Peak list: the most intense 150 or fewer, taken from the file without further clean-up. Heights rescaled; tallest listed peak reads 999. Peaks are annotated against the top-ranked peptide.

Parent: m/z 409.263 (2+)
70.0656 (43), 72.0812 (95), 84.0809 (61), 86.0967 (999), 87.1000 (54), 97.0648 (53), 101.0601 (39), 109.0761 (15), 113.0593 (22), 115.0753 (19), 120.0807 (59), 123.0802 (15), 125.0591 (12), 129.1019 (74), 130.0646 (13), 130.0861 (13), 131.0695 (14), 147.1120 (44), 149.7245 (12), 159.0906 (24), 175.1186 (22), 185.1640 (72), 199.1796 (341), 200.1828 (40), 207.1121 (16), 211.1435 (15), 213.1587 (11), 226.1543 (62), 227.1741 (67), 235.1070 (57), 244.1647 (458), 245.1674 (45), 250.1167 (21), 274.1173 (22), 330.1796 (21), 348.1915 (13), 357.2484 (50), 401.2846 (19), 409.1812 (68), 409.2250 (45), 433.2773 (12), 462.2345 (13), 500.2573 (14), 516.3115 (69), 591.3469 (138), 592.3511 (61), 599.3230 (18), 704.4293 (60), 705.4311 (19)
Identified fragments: Imm-P 70.0656; Imm-K-NH3 84.0809; Imm-L/I 86.0967; Imm-L/I iso1 87.1000; Imm-F 120.0807; y1-H2O 129.1019; y1-NH3 130.0861; y1 147.1120; a2 199.1796; a2 iso1 200.1828; int. SF-CO 207.1121; int. LP 211.1435; y2-H2O 226.1543; b2 227.1741; int. SF 235.1070; y2 244.1647; y2 iso1 245.1674; int. LSF-H2O 330.1796; int. LSF 348.1915; y3 357.2484; y5 591.3469; y5 iso1 592.3511; y6 704.4293; y6 iso1 705.4311
Candidates, best first:
1) LLSFLPK, very strong
Modifications: none | Molecular formula: C41H68N8O9 | Calculated monoisotopic mass: 816.5109 Da | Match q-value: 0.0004 | Source protein: Histone acetyltransferase type B catalytic subunit (HAT1, Q12341) | Protein positions: 87-93 | Protein's organism: Saccharomyces cerevisiae

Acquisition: The sample under study is from Saccharomyces cerevisiae. The enzyme used for digestion was trypsin. The measurements were made on Q Exactive.